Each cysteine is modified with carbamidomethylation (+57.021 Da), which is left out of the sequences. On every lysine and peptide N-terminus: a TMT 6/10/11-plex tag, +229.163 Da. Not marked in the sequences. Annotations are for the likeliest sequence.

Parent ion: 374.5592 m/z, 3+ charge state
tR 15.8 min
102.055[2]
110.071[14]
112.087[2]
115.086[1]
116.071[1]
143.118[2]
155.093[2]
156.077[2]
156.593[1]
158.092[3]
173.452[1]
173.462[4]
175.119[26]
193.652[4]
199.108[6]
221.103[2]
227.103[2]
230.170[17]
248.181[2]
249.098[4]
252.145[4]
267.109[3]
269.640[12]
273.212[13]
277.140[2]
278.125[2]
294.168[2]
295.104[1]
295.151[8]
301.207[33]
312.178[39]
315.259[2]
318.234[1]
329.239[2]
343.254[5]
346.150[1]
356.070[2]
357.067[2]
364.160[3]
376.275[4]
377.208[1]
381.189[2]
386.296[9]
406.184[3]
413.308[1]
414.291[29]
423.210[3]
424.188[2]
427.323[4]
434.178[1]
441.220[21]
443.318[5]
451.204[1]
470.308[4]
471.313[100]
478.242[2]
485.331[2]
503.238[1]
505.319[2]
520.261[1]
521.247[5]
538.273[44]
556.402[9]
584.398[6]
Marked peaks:
immonium E 102.055
immonium H 110.071
immonium R-NH3 112.087
y2++ 156.593
y1-NH3 158.092
y1 175.119
PE-CO internal 199.108
PE internal 227.103
cleaved tag 230.170
EH-H2O internal 249.098
EH internal 267.109
y4++ 269.640
a1 273.212
y2-H2O 294.168
y2-NH3 295.151
b1 301.207
y2 312.178
PEH-H2O internal 346.150
PEH internal 364.160
a2 386.296
b2 414.291
y3-H2O 423.210
y3 441.220
a3 443.318
b3 471.313
y4-H2O 520.261
y4-NH3 521.247
y4 538.273
a4 556.402
b4 584.398
Possible peptides:
1) AIGIPEHR - secure
Mods: only the fixed ones; Formula: C47[13C]4H85N14[15N]O13; Precursor mass error: +0.2 ppm; Bond coverage: 7 of 7; Protein match: Thioredoxin domain-containing protein 16 (TXNDC16, Q9P2K2)

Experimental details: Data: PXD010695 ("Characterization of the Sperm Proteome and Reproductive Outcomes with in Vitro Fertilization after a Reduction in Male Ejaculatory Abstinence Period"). The sample is from Homo sapiens. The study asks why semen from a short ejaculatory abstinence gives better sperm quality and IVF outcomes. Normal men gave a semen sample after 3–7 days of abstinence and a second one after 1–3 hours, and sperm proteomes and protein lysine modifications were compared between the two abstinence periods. Conditions of this sample: material: sperm from semen; clinical group: normal. The protease here was trypsin. Mass spectrometer Orbitrap Fusion, fragmentation HCD.